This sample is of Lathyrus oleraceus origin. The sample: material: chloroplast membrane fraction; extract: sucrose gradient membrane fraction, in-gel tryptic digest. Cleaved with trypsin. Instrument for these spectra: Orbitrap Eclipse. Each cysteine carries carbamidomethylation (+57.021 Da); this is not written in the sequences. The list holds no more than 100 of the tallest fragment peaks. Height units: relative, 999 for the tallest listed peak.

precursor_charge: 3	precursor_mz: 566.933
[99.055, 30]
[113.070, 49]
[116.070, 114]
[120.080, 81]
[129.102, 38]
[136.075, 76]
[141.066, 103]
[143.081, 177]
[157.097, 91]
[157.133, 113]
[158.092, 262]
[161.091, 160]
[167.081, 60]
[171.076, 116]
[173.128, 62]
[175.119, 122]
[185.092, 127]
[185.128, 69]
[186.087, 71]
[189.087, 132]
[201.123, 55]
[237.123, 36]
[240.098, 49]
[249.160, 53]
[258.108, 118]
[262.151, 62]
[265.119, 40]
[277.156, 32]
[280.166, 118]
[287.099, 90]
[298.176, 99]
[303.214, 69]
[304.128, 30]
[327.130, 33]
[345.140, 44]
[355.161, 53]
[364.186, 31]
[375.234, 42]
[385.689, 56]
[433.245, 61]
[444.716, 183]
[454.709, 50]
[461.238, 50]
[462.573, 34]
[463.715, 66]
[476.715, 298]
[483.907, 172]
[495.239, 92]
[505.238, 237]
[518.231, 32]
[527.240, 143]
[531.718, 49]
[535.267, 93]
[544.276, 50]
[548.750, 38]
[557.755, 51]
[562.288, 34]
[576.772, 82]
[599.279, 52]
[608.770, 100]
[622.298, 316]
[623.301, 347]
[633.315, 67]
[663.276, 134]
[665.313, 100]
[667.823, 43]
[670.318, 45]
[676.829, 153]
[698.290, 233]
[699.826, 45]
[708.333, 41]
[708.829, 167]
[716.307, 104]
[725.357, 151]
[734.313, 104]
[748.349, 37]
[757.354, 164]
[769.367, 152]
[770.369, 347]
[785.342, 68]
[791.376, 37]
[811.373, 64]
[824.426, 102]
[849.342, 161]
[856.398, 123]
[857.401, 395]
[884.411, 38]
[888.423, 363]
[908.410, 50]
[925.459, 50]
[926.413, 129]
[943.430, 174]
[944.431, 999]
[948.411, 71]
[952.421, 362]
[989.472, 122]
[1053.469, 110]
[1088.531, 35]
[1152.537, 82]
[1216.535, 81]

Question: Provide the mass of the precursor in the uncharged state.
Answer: 1697.777 Da, calculated as (m/z − 1.00728) × 3.

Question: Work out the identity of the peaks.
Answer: 175.12 = y1; 303.21 = y2; 708.33 = y5; 952.42 = y7; 476.72 = y7 2+; 1053.47 = y8; 527.24 = y8 2+; 1216.54 = y9; 608.77 = y9 2+; 665.31 = y10 2+; 708.83 = y11 2+; 757.35 = y12 2+; 505.24 = y12 3+; 186.09 = b2; 791.38 = y6-CH4SO; 888.42 = y7-CH4SO; 444.72 = y7-CH4SO 2+; 989.47 = y8-CH4SO; 495.24 = y8-CH4SO 2+; 518.23 = y8-H2O 2+; 1152.54 = y9-CH4SO; 576.77 = y9-CH4SO 2+; 633.32 = y10-CH4SO 2+; 676.83 = y11-CH4SO 2+; 699.83 = y11-H2O 2+; 725.36 = y12-CH4SO 2+; 748.35 = y12-H2O 2+; 158.09 = a2; 136.08 = imm(Y)

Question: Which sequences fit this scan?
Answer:
#1 NAPSLYTPM[Oxidation]EM[Oxidation]EKR | 0.99
Further peaks fit a co-eluting peptide: STSSFSCLSR [z=2] - 189.09 = b2; 262.15 = y2; 375.23 = y3; 535.27 = y4; 622.30 = y5; 769.37 = y6; 856.40 = y7; 943.43 = y8